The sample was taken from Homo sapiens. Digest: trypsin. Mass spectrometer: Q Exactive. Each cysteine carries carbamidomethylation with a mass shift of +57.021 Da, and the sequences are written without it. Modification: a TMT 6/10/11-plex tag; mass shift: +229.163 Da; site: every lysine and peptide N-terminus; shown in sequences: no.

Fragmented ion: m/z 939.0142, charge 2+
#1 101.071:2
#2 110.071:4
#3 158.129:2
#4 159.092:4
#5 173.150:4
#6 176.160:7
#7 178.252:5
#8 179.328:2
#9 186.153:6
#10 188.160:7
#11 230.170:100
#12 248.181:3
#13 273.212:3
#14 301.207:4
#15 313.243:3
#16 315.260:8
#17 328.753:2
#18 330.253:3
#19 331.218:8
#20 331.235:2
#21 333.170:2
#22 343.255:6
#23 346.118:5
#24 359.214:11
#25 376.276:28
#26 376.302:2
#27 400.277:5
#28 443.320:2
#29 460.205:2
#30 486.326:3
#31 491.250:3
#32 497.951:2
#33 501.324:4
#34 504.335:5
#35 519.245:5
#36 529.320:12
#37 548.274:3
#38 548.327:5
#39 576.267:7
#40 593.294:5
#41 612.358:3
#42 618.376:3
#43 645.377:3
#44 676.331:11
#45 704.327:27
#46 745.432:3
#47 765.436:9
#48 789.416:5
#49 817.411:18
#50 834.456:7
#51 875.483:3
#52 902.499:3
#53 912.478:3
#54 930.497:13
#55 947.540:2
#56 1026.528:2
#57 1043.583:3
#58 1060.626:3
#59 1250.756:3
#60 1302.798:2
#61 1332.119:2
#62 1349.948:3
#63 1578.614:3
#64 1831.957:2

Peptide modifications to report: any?
Nope.

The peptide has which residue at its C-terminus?
Lysine, symbol K.

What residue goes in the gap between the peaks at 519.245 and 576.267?
A difference of 57.022 is observed; it matches glycine (G), residue mass 57.021.

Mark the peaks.
376.28  y1
504.34  y2
618.38  y3
834.46  y5
947.54  y6
1060.63  y7
359.21  b1
519.25  b2
576.27  b3
704.33  b4
817.41  b5
930.50  b6
1043.58  b7
486.33  y2-H2O
912.48  b6-H2O
331.22  a1
491.25  a2
548.27  a3
676.33  a4
789.42  a5
902.50  a6
346.12  CGQ internal
101.07  imm. Q
230.17  tag ion

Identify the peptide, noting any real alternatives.
ECGQLLISENQK, very strong

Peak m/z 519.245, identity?
The peak at m/z 519.245 is the ion b2, which here means the first 2 residues (EC), charge 1+.

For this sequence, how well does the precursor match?
The error is +0.5 ppm relative to the theoretical m/z of 939.0138.

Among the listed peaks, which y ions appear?
y1, y2, y3, y5, y6 and y7.

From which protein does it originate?
PHD finger protein 6 (PHF6, Q8IWS0), residues 27 to 38.